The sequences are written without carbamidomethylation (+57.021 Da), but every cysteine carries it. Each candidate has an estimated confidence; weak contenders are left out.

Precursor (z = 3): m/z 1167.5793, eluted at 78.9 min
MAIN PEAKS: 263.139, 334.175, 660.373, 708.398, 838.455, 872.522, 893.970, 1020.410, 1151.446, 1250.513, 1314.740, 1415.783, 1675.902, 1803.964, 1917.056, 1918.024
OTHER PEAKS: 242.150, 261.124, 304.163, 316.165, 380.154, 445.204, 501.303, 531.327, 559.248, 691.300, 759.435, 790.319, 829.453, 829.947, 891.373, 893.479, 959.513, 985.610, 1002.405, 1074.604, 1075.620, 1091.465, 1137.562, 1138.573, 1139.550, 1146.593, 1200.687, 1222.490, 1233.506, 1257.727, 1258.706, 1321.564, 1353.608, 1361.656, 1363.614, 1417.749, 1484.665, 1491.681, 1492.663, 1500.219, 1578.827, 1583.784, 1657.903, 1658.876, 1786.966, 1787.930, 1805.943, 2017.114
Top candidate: VYAPAFENCATEMVLQPYTGGSQILVEKVER at M+1
Probability correct: 85%
Alternatives: anything else (15%)
Monoisotopic mass: 3498.7163 Da; Explained intensity: 68%; Bond coverage: 16 of 30; Protein's organism: Dreissena polymorpha; Precursor neutral mass: 3499.716 Da (M+1 peak)
Peak assignments: 242.150 -> int(LQ) | 261.124 -> int(PY) | 263.139 -> b2 | 304.163 -> y2 | 316.165 -> b3-H2O | 334.175 -> b3 | 531.327 -> y4 | 559.248 -> int(PAFEN) | 660.373 -> y5 | 708.398 -> y13(2+) | 759.435 -> y6 | 829.453 -> y15-H2O(2+) | 829.947 -> y15-NH3(2+) | 838.455 -> y15(2+) | 872.522 -> y7 | 893.479 -> y16-H2O(2+) | 893.970 -> y16-NH3(2+) | 985.610 -> y8 | 1200.687 -> y10 | 1257.727 -> y11 | 1314.740 -> y12 | 1415.783 -> y13 | 1578.827 -> y14 | 1583.784 -> y28(2+) | 1657.903 -> y15-H2O | 1658.876 -> y15-NH3 | 1675.902 -> y15 | 1786.966 -> y16-NH3 | 1803.964 -> y16 | 1917.056 -> y17

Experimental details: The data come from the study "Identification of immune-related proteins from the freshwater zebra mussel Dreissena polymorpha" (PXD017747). The sample is from Dreissena polymorpha. The proteins had been digested by trypsin. Acquired on Q Exactive HF.